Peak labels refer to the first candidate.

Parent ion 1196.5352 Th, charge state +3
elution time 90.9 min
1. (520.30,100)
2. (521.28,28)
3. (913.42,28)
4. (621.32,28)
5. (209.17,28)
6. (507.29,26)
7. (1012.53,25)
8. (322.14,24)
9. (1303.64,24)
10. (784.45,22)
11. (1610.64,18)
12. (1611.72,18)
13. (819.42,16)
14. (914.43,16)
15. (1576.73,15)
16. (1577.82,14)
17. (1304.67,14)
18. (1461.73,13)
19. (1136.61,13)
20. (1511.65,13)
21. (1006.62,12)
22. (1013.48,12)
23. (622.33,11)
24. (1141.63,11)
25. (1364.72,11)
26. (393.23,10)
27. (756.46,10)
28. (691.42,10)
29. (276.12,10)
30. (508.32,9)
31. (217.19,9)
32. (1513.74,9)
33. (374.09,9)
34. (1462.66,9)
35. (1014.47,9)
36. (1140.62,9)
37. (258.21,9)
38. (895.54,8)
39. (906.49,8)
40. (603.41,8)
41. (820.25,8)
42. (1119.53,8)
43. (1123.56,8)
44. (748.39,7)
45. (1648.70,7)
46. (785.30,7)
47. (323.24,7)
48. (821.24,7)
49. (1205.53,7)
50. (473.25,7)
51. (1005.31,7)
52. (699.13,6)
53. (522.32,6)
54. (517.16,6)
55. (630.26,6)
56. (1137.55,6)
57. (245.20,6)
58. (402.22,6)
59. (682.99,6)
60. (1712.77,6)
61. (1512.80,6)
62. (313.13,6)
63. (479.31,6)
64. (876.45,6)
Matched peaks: 276.12 -> y2 +EK; 520.30 -> y4 +PF; 621.32 -> y5 +T; 784.45 -> y6 +Y; 913.42 -> y7 +E; 1012.53 -> y8 +V; 1140.62 -> y9 +Q; 1303.64 -> y10 +Y; 1461.73 -> y12 +GT; 1576.73 -> y13 +D; 209.17 -> b2 +AH; 322.14 -> b3 +I; 393.23 -> b4 +A; 507.29 -> b5 +N; 691.42 -> b7 +PS; 748.39 -> b8 +G; 819.42 -> b9 +A; 906.49 -> b10 +S; 1136.61 -> b12 +TE; 1364.72 -> b13 +C(+125.05); 682.99 -> b13++; 1511.65 -> b14 +F; 756.46 -> b14++; 1610.64 -> b15 +V; 1006.62 -> b19++; 258.21 -> y2-H2O; 603.41 -> y5-H2O; 1123.56 -> y9-NH3; 1119.53 -> b12-NH3; 479.31 -> a5; 508.32 -> b5 isotope; 521.28 -> y4 isotope; 622.33 -> y5 isotope; 785.30 -> y6 isotope; 820.25 -> b9 isotope; 914.43 -> y7 isotope; 1013.48 -> y8 isotope; 1137.55 -> b12 isotope; 1304.67 -> y10 isotope; 1462.66 -> y12 isotope; 1512.80 -> b14 isotope; 1577.82 -> y13 isotope; 1611.72 -> b15 isotope
Peptide: AHIANPSGASTEC(+125.05)FVTDNADGTYQVEYTPFEK, very high, 99%
Modifications: N-ethylmaleimide on C13 | Molecular formula: C157H227N39O56S | Precursor error: +0.1 ppm | Share of listed intensity explained: 82% | Bonds covered: 22 of 31 | Protein's organism: Homo sapiens | Precursor neutral mass: 3586.584 Da

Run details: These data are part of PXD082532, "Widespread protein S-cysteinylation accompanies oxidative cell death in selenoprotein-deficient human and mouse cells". Organisms in this study: Homo sapiens and Mus musculus. The sample: extract: in-gel tryptic digest. Proteolytic enzyme: trypsin. Spectra were recorded on Orbitrap Fusion Lumos using HCD fragmentation. MS2 resolution: low (0.5 m/z tolerance).